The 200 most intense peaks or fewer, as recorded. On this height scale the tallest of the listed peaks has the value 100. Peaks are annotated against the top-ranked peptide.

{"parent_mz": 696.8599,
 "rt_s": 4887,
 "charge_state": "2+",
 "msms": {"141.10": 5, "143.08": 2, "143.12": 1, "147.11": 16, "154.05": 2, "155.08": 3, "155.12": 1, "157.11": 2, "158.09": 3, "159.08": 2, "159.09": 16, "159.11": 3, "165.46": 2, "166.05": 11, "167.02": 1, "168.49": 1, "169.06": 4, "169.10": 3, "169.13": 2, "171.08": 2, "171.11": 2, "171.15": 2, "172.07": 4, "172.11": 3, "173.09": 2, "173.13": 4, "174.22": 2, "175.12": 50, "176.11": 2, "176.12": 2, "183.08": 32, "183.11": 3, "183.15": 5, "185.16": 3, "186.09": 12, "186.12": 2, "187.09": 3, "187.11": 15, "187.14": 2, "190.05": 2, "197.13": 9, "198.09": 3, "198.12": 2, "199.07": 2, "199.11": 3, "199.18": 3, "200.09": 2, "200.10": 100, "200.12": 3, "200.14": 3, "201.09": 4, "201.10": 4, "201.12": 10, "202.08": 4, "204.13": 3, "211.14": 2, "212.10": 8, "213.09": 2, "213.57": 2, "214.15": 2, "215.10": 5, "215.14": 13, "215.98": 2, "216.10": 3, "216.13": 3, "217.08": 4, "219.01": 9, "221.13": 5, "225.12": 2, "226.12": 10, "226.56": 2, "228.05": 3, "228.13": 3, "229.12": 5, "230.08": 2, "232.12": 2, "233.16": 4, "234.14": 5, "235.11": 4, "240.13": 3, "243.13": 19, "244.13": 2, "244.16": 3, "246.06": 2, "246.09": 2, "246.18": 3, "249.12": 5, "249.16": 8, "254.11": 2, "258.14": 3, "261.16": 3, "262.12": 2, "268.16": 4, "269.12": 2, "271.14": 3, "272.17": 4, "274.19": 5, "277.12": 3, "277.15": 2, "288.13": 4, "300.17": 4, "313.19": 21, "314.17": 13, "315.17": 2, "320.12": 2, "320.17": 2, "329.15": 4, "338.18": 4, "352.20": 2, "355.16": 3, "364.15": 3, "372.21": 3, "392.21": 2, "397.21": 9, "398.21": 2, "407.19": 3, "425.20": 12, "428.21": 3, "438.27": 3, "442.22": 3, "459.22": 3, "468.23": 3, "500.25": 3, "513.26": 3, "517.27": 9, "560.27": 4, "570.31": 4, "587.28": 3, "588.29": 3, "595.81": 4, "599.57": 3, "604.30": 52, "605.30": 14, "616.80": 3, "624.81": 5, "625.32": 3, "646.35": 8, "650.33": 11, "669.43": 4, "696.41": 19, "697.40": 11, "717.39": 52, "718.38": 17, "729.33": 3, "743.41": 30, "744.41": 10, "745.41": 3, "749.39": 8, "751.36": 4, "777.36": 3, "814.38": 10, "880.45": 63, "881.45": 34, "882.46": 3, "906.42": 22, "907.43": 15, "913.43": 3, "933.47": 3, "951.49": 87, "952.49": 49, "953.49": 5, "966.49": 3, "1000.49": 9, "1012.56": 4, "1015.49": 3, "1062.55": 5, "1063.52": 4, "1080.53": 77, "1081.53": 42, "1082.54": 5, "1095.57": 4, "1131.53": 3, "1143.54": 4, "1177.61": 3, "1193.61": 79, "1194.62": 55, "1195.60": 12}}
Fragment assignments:
175.12	y1 +R
517.27	y4 +NLD
604.30	y5 +S
717.39	y6 +I
880.45	y7 +Y
951.49	y8 +A
1080.53	y9 +E
1193.61	y10 +L
200.10	b2 +AQ
313.19	b3 +L
513.26	b5 +EA
157.11	y1-H2O
158.09	y1-NH3
500.25	y4-NH3
587.28	y5-NH3
933.47	y8-H2O
183.08	b2-NH3
425.20	b4-NH3
172.11	a2
173.09	int(EA-CO)
173.13	int(IS-CO)
183.11	int(IS-H2O)
200.14	int(NL-CO)
201.09	int(EA)
201.12	int(IS)
202.08	int(SN)
215.14	int(LE-CO)
225.12	int(LE-H2O)
228.13	int(NL)
229.12	int(LD)
235.11	int(AY)
243.13	int(LE)
249.16	int(YI-CO)
277.15	int(YI)
314.17	int(LEA)
315.17	int(ISN)
364.15	int(EAY)
176.12	y1 13C
244.13	int(LE) 13C
605.30	y5 13C
881.45	y7 13C
882.46	y7 13C2
952.49	y8 13C
953.49	y8 13C2
1081.53	y9 13C
1082.54	y9 13C2
1194.62	y10 13C
Match: AQLEAYISNLDR
Reliability: 0.99
Chemical formula: C60H97N17O21
Monoisotopic mass: 1391.7045 Da
Precursor error: +0.5 ppm
Intensity explained: 61%
Species: Rattus norvegicus
Stretches of unproven order: A1-Q2, N9-D11

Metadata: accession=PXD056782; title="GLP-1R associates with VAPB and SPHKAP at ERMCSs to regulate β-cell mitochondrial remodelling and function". The origin of the sample is Rattus norvegicus. Sample conditions: material: beta cell line (insulinoma cells); extract: anti-FLAG co-immunoprecipitate, on-bead tryptic digest. The proteins had been digested by trypsin. Fragmentation by HCD; spectra measured on Q Exactive.